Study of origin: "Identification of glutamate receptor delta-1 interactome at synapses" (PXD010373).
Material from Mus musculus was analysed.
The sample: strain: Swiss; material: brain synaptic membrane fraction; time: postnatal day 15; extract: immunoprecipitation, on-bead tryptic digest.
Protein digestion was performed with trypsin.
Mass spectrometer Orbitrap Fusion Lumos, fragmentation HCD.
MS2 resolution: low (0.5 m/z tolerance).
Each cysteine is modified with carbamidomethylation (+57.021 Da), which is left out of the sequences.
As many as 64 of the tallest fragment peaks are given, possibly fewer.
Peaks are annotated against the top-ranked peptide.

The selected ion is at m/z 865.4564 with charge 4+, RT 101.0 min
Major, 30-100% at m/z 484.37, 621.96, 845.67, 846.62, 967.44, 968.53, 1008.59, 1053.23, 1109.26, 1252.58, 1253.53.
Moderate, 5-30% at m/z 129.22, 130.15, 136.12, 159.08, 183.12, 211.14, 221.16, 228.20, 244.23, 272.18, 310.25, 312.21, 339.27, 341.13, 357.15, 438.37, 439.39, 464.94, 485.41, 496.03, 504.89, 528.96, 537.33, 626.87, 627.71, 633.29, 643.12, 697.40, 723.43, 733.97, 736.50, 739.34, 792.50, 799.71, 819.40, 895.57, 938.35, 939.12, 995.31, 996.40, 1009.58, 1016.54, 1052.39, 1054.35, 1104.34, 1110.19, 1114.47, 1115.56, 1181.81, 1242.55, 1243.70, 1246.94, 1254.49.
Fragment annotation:
* 537.33 = y4
* 739.34 = y6
* 967.44 = y8
* 484.37 = y8(2+)
* 1252.58 = y11
* 626.87 = y11(2+)
* 845.67 = y15(2+)
* 938.35 = y17(2+)
* 995.31 = y18(2+)
* 1109.26 = y20(2+)
* 341.13 = b4
* 819.40 = b8
* 1114.47 = b11
* 1242.55 = b12
* 621.96 = b12(2+)
* 792.50 = b15(2+)
* 1104.34 = b21(2+)
* 1246.94 = b24(2+)
* 228.20 = y2-H2O
* 159.08 = a2
* 136.12 = Y immonium
* 968.53 = y8 isotope
* 1115.56 = b11 isotope
* 1243.70 = b12 isotope
* 1253.53 = y11 isotope
Suggested sequence: DAPGVEHIPVVQIDLSVPLKVPGMPMSDQYVK
Match confidence: very likely, 90%
Other possibilities: none close
PTMs: none; Chemical formula: C156H252N38O46S2; Theoretical neutral mass: 3457.7989 Da; Mass error: -0.7 ppm; Matched intensity: 47%; Bonds covered: 11 of 31; Protein: AP-3 complex subunit delta-1 (Ap3d1, O54774); Residues: 695-726; Specificity: one end was not made by the enzyme; Stretches of unproven order: D1-G4, V5-I8, P9-V11, I13-D14, S16-V17, P18-V21, P22-M24, P25-M26, S27-D28, Q29-K32